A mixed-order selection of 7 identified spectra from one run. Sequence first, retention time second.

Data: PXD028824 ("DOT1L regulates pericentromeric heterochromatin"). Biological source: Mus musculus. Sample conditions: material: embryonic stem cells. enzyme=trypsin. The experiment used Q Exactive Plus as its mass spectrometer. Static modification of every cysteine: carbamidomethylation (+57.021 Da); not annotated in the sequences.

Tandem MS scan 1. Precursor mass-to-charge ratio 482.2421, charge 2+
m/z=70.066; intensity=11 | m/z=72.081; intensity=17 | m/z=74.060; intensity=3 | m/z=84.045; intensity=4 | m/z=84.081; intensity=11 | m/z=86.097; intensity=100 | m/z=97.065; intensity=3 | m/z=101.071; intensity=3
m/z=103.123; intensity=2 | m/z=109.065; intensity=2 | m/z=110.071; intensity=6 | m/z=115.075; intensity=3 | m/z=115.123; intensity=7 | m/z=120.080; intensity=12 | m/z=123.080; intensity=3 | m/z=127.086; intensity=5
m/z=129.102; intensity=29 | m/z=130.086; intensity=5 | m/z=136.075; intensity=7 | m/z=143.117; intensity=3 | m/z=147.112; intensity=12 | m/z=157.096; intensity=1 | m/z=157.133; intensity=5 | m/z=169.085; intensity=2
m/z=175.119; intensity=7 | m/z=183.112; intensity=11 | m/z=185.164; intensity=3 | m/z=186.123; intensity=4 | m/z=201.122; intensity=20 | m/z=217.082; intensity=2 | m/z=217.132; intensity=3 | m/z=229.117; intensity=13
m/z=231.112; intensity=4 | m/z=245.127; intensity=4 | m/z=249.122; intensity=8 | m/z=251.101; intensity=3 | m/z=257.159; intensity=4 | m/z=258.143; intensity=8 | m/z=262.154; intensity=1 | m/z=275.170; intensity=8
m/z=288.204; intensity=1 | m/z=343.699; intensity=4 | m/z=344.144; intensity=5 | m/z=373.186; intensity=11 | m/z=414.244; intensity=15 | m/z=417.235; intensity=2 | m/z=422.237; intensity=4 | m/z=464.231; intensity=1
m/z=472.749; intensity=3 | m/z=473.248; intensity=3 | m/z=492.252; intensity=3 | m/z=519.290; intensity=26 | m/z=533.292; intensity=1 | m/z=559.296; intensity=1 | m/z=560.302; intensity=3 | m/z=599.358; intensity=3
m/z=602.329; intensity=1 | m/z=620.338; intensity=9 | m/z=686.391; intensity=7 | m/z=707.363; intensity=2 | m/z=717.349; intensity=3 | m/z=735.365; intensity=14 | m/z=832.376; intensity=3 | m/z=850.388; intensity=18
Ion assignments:
* 147.112 = y1 +K
* 275.170 = y2 +Q
* 422.237 = y3 +F
* 519.290 = y4 +P
* 620.338 = y5 +T
* 735.365 = y6 +D
* 850.388 = y7 +D
* 229.117 = b2 +LD
* 344.144 = b3 +D
* 129.102 = y1-H2O
* 130.086 = y1-NH3
* 257.159 = y2-H2O
* 258.143 = y2-NH3
* 602.329 = y5-H2O
* 717.349 = y6-H2O
* 832.376 = y7-H2O
* 201.122 = a2
* 217.082 = int. DT
* 217.132 = int. PF-CO
* 245.127 = int. PF
* 373.186 = int. PFQ
* 70.066 = Imm-P
* 74.060 = Imm-T
* 84.045 = Imm-Q-NH3
* 84.081 = Imm-K-NH3
* 86.097 = Imm-L/I
* 101.071 = Imm-Q
* 120.080 = Imm-F
Potential peptides:
  LDDTPFQK, 0.99
Eluted at 46.5 min

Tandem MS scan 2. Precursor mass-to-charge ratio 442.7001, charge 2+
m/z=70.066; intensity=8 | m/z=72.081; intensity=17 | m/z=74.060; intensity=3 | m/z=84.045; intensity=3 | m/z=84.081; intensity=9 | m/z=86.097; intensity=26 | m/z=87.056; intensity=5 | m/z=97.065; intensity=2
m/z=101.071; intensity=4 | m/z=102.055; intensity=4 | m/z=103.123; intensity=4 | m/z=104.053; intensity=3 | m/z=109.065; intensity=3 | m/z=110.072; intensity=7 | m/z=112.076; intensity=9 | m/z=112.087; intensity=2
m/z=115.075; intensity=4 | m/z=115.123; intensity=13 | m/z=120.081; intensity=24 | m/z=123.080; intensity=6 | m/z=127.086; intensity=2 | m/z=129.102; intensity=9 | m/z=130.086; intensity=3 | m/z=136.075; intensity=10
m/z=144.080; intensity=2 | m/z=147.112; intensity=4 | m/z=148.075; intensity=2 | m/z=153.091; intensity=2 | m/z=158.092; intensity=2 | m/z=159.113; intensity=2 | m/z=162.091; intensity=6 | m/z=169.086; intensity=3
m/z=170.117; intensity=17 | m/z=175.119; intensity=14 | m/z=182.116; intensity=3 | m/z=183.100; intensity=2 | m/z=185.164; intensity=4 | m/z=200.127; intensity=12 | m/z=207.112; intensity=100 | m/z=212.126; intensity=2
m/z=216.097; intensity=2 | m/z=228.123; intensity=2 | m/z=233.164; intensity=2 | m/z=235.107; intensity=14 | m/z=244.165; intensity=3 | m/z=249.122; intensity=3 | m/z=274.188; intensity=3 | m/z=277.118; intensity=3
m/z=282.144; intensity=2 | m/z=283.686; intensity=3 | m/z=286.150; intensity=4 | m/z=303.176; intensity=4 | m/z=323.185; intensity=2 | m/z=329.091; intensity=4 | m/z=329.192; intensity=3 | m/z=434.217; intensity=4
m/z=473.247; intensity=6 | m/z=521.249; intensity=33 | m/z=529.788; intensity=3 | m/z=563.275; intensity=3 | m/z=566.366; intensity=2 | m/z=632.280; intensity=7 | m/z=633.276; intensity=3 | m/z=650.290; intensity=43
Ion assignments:
* 175.119 = y1 +R
* 303.176 = y2 +Q
* 434.217 = y3 +M
* 521.249 = y4 +S
* 650.290 = y5 +E
* 235.107 = b2 +SF
* 158.092 = y1-NH3
* 286.150 = y2-NH3
* 632.280 = y5-H2O
* 207.112 = a2
* 249.122 = int. FE-CO
* 277.118 = int. FE
* 84.045 = Imm-E-H2O
* 101.071 = Imm-Q
* 102.055 = Imm-E
* 104.053 = Imm-M
* 112.087 = Imm-R-NH3
* 120.081 = Imm-F
Potential peptides:
  SFESMQR, 0.99
Eluted at 34.9 min

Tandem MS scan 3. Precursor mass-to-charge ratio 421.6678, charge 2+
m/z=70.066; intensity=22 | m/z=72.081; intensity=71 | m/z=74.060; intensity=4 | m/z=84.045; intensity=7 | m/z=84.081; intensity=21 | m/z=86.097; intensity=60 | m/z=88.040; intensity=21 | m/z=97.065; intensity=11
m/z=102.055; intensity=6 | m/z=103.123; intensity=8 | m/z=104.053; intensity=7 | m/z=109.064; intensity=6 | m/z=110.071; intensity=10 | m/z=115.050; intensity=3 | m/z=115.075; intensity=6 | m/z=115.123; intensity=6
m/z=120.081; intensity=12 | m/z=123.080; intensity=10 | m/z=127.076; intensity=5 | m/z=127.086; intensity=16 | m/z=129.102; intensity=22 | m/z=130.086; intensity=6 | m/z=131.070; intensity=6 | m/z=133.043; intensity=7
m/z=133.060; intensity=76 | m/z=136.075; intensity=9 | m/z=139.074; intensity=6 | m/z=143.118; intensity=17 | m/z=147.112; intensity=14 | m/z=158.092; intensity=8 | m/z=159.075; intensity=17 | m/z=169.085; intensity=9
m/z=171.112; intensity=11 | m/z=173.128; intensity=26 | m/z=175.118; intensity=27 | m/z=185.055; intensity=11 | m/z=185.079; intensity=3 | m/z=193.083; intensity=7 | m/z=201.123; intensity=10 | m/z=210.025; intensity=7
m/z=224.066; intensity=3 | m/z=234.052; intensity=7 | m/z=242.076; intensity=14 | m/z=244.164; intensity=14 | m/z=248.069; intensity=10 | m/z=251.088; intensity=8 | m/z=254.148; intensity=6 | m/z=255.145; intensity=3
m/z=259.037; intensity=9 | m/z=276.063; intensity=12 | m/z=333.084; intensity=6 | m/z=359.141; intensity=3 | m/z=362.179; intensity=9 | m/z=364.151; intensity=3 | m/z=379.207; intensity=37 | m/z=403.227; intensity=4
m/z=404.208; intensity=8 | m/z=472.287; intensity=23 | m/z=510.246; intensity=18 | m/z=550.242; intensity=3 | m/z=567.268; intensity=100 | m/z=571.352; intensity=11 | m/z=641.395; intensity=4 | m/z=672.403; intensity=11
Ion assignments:
* 175.118 = y1 +R
* 379.207 = y3 +GF
* 510.246 = y4 +M
* 567.268 = y5 +G
* 364.151 = y6++ +C
* 276.063 = b2 +DC
* 333.084 = b3 +G
* 158.092 = y1-NH3
* 362.179 = y3-NH3
* 550.242 = y5-NH3
* 88.040 = a1
* 248.069 = a2
* 104.053 = Imm-M
* 120.081 = Imm-F
* 133.043 = Imm-C(cam)
Potential peptides:
  DCGMGFR, 0.98
Eluted at 40.9 min

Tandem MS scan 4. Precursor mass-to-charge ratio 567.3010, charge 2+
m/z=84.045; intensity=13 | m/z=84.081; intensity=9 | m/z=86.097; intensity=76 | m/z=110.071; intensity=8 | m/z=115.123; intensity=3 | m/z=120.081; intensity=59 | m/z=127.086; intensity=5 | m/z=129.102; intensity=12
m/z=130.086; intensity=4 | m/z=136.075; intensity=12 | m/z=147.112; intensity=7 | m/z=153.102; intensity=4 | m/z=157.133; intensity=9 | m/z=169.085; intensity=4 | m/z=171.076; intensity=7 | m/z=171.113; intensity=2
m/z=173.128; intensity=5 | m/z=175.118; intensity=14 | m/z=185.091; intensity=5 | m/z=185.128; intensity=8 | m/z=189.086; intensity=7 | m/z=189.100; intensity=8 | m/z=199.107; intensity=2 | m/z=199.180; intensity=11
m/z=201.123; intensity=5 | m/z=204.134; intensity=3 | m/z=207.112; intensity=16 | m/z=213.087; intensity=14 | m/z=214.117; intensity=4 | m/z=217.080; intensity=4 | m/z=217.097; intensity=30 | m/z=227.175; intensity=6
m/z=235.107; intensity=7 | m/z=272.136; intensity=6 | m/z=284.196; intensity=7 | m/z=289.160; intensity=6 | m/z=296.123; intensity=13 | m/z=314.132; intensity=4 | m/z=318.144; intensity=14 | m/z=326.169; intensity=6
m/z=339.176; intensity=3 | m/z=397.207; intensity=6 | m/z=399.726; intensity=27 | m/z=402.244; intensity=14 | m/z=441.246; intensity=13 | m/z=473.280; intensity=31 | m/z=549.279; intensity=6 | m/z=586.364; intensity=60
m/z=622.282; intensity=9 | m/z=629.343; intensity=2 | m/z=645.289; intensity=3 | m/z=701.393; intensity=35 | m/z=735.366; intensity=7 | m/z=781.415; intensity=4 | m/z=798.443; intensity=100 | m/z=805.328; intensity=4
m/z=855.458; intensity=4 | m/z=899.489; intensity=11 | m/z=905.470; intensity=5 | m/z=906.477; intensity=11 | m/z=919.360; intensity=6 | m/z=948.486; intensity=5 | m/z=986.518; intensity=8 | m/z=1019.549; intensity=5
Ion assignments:
* 175.118 = y1 +R
* 289.160 = y2 +N
* 402.244 = y3 +L
* 473.280 = y4 +A
* 586.364 = y5 +L
* 701.393 = y6 +D
* 798.443 = y7 +P
* 399.726 = y7++
* 899.489 = y8 +T
* 986.518 = y9 +S
* 235.107 = b2 +FS
* 272.136 = y2-NH3
* 781.415 = y7-NH3
* 441.246 = y8-H2O++
* 217.097 = b2-H2O
* 318.144 = b3-H2O
* 207.112 = a2
* 157.133 = int. LA-CO
* 171.076 = int. ST-H2O
* 171.113 = int. TP-CO
* 185.091 = int. PD-CO
* 185.128 = int. LA
* 189.086 = int. ST
* 199.107 = int. TP
* 213.087 = int. PD
* 296.123 = int. TPD-H2O
* 314.132 = int. TPD
* 326.169 = int. PDL
* 397.207 = int. PDLA
* 86.097 = Imm-L/I
* 120.081 = Imm-F
Potential peptides:
  FSTPDLALNR, 0.99
Eluted at 68.0 min

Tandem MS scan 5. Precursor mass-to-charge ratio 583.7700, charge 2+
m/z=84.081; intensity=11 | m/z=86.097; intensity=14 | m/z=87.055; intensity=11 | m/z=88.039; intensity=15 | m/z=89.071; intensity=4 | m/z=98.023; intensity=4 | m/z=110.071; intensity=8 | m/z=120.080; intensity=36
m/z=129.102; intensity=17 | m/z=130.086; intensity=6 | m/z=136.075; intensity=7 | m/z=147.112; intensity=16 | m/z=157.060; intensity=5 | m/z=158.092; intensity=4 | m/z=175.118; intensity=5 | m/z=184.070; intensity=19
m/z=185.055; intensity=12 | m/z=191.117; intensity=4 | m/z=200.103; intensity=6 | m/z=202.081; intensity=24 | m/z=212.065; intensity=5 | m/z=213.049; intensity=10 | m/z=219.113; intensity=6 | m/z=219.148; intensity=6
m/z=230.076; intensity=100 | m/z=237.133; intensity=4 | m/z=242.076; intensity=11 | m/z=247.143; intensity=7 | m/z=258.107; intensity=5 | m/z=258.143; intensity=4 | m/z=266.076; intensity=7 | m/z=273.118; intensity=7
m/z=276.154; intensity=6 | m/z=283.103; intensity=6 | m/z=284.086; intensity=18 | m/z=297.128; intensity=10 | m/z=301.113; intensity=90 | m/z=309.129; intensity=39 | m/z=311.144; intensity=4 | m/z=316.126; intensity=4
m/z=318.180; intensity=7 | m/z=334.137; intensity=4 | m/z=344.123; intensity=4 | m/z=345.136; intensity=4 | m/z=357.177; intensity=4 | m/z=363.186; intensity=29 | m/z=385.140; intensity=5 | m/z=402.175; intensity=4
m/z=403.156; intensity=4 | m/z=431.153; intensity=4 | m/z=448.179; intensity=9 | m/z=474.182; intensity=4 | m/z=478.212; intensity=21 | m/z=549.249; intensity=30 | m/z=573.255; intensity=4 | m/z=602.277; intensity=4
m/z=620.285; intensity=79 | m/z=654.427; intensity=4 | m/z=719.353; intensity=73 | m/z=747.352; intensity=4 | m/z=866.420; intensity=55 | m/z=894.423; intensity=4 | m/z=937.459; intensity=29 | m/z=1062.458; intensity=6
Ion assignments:
* 147.112 = y1 +K
* 276.154 = y2 +E
* 363.186 = y3 +S
* 478.212 = y4 +D
* 549.249 = y5 +A
* 620.285 = y6 +A
* 719.353 = y7 +V
* 866.420 = y8 +F
* 937.459 = y9 +A
* 230.076 = b2 +ND
* 301.113 = b3 +A
* 448.179 = b4 +F
* 129.102 = y1-H2O
* 130.086 = y1-NH3
* 258.143 = y2-H2O
* 602.277 = y6-H2O
* 212.065 = b2-H2O
* 213.049 = b2-NH3
* 283.103 = b3-H2O
* 284.086 = b3-NH3
* 431.153 = b4-NH3
* 87.055 = a1
* 202.081 = a2
* 273.118 = a3
* 191.117 = int. AF-CO
* 219.113 = int. AF
* 219.148 = int. FV-CO
* 247.143 = int. FV
* 258.107 = int. AAD
* 318.180 = int. AFV
* 334.137 = int. DAF
* 345.136 = int. AADS
* 357.177 = int. VAAD
* 84.081 = Imm-K-NH3
* 88.039 = Imm-D
* 120.080 = Imm-F
Potential peptides:
  NDAFVAADSEK, 0.99
Eluted at 38.2 min

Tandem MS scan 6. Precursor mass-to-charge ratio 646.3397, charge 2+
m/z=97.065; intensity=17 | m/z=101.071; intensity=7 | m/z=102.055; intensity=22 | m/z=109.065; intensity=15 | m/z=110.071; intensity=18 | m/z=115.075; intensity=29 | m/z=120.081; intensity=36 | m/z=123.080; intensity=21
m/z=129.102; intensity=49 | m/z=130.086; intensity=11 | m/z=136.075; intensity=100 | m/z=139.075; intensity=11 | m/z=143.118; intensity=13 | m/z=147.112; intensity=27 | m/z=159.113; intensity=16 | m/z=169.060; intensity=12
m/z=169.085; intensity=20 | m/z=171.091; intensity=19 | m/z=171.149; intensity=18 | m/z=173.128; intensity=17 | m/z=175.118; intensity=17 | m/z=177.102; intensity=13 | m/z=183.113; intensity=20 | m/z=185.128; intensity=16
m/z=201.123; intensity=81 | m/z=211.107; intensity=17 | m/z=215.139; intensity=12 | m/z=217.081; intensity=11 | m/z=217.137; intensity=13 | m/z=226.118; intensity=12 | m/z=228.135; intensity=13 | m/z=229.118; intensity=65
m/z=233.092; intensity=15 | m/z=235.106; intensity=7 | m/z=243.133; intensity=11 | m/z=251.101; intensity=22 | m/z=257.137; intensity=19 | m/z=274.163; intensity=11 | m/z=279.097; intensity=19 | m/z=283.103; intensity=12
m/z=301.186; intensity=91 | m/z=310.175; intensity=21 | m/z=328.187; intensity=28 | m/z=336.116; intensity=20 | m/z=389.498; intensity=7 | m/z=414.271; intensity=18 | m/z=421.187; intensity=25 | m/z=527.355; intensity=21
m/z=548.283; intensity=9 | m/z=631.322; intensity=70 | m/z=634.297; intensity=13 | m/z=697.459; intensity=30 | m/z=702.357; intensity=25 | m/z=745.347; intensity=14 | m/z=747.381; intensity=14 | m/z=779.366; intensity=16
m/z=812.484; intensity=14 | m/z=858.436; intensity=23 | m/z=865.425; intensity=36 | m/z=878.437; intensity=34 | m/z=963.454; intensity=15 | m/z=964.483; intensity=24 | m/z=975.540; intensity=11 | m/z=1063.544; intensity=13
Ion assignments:
* 147.112 = y1 +K
* 421.187 = y3 +CN
* 631.322 = y5 +PL
* 702.357 = y6 +A
* 865.425 = y7 +Y
* 964.483 = y8 +V
* 1063.544 = y9 +V
* 229.118 = b2 +EV
* 328.187 = b3 +V
* 129.102 = y1-H2O
* 130.086 = y1-NH3
* 211.107 = b2-H2O
* 310.175 = b3-H2O
* 102.055 = a1
* 201.123 = a2
* 136.075 = Imm-Y
Potential peptides:
  EVVVYAPLCNK, 0.99
Eluted at 63.8 min

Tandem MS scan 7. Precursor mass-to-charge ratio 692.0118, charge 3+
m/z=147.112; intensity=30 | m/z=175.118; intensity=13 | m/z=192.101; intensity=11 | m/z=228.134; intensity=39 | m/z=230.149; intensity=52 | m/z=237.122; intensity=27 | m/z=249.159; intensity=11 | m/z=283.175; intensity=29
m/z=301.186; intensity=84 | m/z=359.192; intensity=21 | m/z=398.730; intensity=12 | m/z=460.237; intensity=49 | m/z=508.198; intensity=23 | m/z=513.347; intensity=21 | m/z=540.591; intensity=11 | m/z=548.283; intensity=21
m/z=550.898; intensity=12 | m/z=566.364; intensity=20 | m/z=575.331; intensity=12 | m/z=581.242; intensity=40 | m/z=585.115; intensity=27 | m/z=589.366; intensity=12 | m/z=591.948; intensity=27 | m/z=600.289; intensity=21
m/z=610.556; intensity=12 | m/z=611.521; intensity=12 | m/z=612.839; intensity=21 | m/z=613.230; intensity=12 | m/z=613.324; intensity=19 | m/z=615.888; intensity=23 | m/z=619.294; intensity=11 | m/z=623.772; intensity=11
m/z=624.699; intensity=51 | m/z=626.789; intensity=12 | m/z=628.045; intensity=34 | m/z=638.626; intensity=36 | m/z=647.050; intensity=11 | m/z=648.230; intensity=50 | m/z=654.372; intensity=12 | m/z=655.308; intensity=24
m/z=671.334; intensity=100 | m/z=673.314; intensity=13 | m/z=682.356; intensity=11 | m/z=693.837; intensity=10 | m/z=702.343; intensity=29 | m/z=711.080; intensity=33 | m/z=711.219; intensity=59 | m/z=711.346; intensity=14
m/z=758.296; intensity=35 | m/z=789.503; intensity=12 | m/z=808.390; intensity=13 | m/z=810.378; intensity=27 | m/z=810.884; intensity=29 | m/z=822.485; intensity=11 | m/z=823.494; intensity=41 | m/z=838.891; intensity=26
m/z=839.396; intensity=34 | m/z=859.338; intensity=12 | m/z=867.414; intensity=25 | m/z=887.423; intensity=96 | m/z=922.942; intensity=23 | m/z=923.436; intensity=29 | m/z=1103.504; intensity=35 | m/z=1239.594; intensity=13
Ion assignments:
* 147.112 = y1 +K
* 460.237 = y4 +PTD
* 671.334 = y6 +PN
* 808.390 = y7 +H
* 1239.594 = y12
* 810.378 = y16++
* 838.891 = y17++ +G
* 887.423 = y18++ +P
* 591.948 = y18+++
* 922.942 = y19++ +A
* 230.149 = b2 +TK
* 301.186 = b3 +A
* 228.134 = b5++ +PG
* 702.343 = b15++
* 283.175 = b3-H2O
* 693.837 = b15-NH3++
* 810.884 = y16++ isotope
* 839.396 = y17++ isotope
* 923.436 = y19++ isotope
Potential peptides:
  TKAPGPGPEGSSSLHPNPTDK, 0.99
Eluted at 35.5 min